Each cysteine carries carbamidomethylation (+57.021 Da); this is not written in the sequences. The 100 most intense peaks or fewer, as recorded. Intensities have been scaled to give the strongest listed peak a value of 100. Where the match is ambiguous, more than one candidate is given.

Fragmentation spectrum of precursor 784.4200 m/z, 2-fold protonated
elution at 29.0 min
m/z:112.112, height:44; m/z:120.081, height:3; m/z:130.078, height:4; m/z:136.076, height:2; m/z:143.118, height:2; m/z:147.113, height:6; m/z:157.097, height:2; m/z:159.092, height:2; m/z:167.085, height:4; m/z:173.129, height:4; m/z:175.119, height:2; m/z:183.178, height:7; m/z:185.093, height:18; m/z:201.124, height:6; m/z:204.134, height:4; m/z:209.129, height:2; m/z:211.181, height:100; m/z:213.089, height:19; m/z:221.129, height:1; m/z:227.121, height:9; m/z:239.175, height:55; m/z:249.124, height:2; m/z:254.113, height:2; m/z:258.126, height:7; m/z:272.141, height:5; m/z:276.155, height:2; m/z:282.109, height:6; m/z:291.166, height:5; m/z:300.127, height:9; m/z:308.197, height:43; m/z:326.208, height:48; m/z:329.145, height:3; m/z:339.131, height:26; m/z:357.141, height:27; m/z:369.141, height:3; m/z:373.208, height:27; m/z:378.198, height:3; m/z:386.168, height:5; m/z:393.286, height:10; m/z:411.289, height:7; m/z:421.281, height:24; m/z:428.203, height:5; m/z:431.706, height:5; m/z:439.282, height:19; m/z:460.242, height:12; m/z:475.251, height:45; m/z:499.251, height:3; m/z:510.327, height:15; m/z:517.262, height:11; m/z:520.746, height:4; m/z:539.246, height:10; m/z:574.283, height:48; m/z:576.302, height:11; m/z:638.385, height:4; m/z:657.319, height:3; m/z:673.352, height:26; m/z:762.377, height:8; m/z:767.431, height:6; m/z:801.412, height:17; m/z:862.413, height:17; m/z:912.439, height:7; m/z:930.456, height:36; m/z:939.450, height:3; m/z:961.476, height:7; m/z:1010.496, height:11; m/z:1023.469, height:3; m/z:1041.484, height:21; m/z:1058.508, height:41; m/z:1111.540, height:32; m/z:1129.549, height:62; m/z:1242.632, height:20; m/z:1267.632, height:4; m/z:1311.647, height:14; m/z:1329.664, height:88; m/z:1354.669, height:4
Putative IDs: {"(+26.02)-VLSLAQEQVGGSPEK": "favoured, 80%", "none of these": "outside chance, 20%"}
Neutral mass: 1566.825 Da
Labelled peaks: 147.113 y1, 276.155 y2, 373.208 y3, 460.242 y4, 517.262 y5, 574.283 y6, 673.352 y7, 801.412 y8, 930.456 y9, 1058.508 y10, 1129.549 y11, 1242.632 y12, 1329.664 y13, 239.175 b2, 326.208 b3, 510.327 b5, 638.385 b6, 767.431 b7, 499.251 y5-H2O, 912.439 y9-H2O, 1041.484 y10-NH3, 1111.540 y11-H2O, 1311.647 y13-H2O, 308.197 b3-H2O, 421.281 b4-H2O, 211.181 a2, 157.097 int VG, 173.129 int LS-CO, 185.093 int SP, 201.124 int LS, 329.145 int AQE, 386.168 int QEQ

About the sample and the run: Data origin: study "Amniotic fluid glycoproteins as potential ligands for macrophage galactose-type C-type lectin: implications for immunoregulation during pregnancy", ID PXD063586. Sampled organism(s): Homo sapiens. Sample details: material: amniotic fluid. Protease used: trypsin. Which instrument? Orbitrap Exploris 480.